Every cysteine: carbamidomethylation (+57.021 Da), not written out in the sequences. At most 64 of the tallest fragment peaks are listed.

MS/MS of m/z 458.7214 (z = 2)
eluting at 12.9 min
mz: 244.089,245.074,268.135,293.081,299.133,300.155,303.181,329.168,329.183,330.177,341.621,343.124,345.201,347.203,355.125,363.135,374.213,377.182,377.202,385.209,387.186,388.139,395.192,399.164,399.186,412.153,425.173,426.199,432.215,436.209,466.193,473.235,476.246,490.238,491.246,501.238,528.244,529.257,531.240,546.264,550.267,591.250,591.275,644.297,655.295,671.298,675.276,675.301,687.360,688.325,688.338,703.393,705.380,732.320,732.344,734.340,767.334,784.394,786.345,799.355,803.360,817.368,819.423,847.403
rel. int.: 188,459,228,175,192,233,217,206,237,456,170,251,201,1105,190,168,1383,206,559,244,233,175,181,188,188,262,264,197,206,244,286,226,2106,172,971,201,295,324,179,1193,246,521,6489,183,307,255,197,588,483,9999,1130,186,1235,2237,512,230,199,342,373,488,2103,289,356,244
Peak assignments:
347.203	y3 +TAR
476.246	y4 +E
591.275	y5 +D
688.325	y6 +P
817.368	y7 +E
330.177	y3-NH3
799.355	y7-H2O
245.074	int DE
Best hit: VEPDETAR [secure, 99%]
Molecular formula: C37H61N11O16; Explained intensity: 48%; Bond coverage: 5 of 7; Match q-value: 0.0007; Protein: Bifunctional protein PutA (putA, A0A0H3C5Q1); Location: 129-136; Precursor neutral mass: 915.428 Da; Order not fixed by the main ion series: T6-R8

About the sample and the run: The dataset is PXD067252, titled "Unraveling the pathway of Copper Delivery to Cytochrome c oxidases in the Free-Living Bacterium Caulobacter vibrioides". The sample was obtained from Caulobacter vibrioides NA1000. enzyme=trypsin. Note that the instrument was timsTOF Pro.